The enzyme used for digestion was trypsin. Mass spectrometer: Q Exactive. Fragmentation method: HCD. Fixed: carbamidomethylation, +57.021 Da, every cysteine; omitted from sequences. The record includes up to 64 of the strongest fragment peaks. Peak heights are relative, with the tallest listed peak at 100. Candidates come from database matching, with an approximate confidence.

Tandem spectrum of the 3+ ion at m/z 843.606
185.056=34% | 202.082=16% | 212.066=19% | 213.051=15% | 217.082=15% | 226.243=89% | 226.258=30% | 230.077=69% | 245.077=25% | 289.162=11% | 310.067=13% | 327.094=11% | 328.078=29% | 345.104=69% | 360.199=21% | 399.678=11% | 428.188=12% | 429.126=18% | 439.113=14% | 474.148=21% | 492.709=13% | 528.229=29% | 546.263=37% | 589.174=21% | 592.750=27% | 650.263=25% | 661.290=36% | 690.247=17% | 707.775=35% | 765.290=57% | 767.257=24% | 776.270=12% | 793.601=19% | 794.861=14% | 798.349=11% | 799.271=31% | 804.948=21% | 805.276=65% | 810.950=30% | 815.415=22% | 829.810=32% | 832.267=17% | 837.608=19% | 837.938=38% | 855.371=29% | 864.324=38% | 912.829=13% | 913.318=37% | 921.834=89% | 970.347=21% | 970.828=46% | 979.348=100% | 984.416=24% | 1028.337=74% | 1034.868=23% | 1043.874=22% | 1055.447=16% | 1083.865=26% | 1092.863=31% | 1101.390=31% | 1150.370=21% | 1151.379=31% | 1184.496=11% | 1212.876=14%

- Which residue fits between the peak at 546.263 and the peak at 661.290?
  Gap 115.027: aspartate (D), residue mass 115.027.

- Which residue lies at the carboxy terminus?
  R, that is, arginine.

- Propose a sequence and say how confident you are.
  DNDEDDS[Phospho]EDDDEAEGHDGEAGGR
Probability: 0.99

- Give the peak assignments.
  a2 = 202.082, b2-H2O = 212.066, b2-NH3 = 213.051, DE-CO internal = 217.082, b2 = 230.077, DE internal = 245.077, y3 = 289.162, b3-H2O = 327.094, b3-NH3 = 328.078, b3 = 345.104, y4 = 360.199, y8 2+ = 399.678, y9 2+ = 428.188, b4 = 474.148, y10 2+ = 492.709, y11 2+ = 528.229, y6 = 546.263, b5 = 589.174, y12 2+ = 592.750, y13 2+ = 650.263, y7 = 661.290, y14 2+ = 707.775, y15 2+ = 765.290, y8 = 798.349, p-H3PO4 3+ = 810.950, y16 2+ = 829.810, p-H2O 3+ = 837.608, p-NH3 3+ = 837.938, y9 = 855.371, y17-H3PO4 2+ = 864.324, y17 2+ = 913.318, y18-H3PO4 2+ = 921.834, y18 2+ = 970.828, y19-H3PO4 2+ = 979.348, y10 = 984.416, y19 2+ = 1028.337, y20-H3PO4 2+ = 1043.874, y11 = 1055.447, y20 2+ = 1092.863, y21-H3PO4 2+ = 1101.390, y21 2+ = 1150.370, y12 = 1184.496

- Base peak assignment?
  m/z 979.348 represents y19-H3PO4 2+, namely the last 19 residues (DDSEDDDEAEGHDGEAGGR), charge 2+ after loss of phosphoric acid.